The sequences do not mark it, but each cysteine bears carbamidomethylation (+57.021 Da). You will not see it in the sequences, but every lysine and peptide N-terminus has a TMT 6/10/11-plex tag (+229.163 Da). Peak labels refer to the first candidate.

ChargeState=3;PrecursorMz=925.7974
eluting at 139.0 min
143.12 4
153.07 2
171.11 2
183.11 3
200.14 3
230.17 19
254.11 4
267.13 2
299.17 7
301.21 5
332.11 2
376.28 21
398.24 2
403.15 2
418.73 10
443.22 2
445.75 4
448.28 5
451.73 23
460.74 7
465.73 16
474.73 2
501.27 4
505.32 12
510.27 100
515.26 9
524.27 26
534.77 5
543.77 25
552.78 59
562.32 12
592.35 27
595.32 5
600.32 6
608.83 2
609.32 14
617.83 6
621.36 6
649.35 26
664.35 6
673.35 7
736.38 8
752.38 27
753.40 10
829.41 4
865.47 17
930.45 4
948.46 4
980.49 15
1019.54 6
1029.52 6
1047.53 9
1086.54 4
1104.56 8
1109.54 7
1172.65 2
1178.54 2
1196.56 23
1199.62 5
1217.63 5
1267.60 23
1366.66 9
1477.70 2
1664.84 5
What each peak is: y4 = 752.38, y3 = 592.35, b4 = 649.35, y9 = 1267.60, y8 = 1196.56, y1 = 376.28, tag ion = 230.17, y5 = 865.47, y6 = 980.49, y2 = 505.32, b3 = 562.32, y10 = 1366.66, b8-CH4SO = 1047.53, b9-CH4SO = 1104.56, b5 = 736.38, y7 = 1109.54, internal GIQ = 299.17, a4 = 621.36, b10-CH4SO = 1217.63, b1 = 301.21, y13 = 1664.84, b2 = 448.28, b7-CH4SO = 948.46, internal SED = 332.11, y11-NH3 = 1477.70, internal VGIQ = 398.24, internal ASED = 403.15
Putative peptide: AFNSSM[+15.9949]EVGIQVASEDLCSEK
Estimated confidence: 90%
Modified residues: oxidation on M6 | Intensity explained: 43% | Cleavages seen: 16 of 20 | Protein's organism: Homo sapiens | Precursor neutral mass: 2774.370 Da | Order not shown by the fragments: M6-V8, G9-Q11

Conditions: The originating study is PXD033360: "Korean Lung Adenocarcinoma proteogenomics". Sample source (organism): Homo sapiens. The sample: material: lung tissue; clinical group: never-smoker lung adenocarcinoma without EGFR or ALK alteration; extract: tryptic peptides, high-pH reversed-phase fraction, global proteome; fraction: 8. The digestion used trypsin. Acquisition details: instrument Q Exactive, fragmentation HCD.